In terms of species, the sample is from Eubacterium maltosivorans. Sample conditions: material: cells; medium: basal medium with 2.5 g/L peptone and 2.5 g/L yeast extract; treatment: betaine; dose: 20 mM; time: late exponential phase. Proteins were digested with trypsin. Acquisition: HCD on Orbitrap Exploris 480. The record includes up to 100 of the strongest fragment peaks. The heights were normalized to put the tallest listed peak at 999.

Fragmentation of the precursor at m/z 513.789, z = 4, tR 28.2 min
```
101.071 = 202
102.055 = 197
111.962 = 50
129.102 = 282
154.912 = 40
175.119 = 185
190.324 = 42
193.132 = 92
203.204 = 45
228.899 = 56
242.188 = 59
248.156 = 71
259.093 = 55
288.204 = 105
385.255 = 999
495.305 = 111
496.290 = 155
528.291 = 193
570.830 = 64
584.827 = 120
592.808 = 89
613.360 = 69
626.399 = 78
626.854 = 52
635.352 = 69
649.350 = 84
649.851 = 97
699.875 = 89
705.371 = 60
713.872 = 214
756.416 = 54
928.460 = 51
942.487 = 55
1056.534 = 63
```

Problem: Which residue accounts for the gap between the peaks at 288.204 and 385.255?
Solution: They sit 97.051 apart, and that matches proline (P) (residue mass 97.053).

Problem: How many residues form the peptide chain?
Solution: It contains 17 residues.

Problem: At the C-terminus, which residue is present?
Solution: Arginine, symbol R.

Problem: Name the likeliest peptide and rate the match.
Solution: LKEQGKEELLEEIQPLR
Confidence: very strong, 99%
Other candidates: none in contention

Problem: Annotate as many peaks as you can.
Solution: 175.119 [y1]; 288.204 [y2]; 385.255 [y3]; 193.132 [y3 2+]; 626.399 [y5]; 242.188 [b2]; 942.487 [b8]; 528.291 [b9 2+]; 584.827 [b10 2+]; 649.350 [b11 2+]; 713.872 [b12 2+]; 495.305 [y4-H2O]; 496.290 [y4-NH3]; 705.371 [b12-NH3 2+]; 259.093 [EE internal]; 101.071 [imm Q]; 102.055 [imm E]; 649.851 [b11 2+ iso1]

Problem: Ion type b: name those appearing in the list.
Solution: b2, b8, b9, b10, b11 and b12.

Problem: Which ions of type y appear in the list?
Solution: y1, y2, y3 and y5.